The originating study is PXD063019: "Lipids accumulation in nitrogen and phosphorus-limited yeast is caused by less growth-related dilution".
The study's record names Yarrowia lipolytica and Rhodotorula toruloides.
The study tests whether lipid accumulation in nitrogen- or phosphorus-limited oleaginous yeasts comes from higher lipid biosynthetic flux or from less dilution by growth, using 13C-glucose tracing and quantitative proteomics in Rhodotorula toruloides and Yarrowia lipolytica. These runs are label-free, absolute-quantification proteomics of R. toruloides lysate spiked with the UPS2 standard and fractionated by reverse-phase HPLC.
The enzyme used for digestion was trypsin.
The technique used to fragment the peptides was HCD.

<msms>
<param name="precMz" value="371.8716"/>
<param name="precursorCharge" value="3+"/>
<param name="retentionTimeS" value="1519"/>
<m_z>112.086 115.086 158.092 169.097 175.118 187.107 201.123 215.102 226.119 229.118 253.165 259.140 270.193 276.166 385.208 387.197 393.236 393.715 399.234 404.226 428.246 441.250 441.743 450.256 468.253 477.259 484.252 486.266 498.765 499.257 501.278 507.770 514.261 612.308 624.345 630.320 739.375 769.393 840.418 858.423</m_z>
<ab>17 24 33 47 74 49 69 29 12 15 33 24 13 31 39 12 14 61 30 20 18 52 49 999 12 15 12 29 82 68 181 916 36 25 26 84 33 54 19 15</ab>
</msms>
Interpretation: VDLREPQTR
Estimated confidence: 99%
Modified residues: none | Elemental formula: C46H80N16O16 | Precursor error: -0.8 ppm | Cleavages seen: 8 of 8 | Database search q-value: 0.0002
Fragment annotation:
R-NH3 immonium 112.086
y1-NH3 158.092
y1 175.118
a2 187.107
internal DL-CO 201.123
b2 215.102
internal PQ 226.119
internal DL 229.118
y2-NH3 259.140
internal LR 270.193
y2 276.166
y3-NH3 387.197
y6++ 393.715
internal LRE 399.234
y3 404.226
y7-H2O++ 441.250
y7-NH3++ 441.743
y7++ 450.256
y4-NH3 484.252
y8-H2O++ 498.765
y8-NH3++ 499.257
y4 501.278
y8++ 507.770
internal DLRE 514.261
y5-H2O 612.308
y5 630.320
y6-NH3 769.393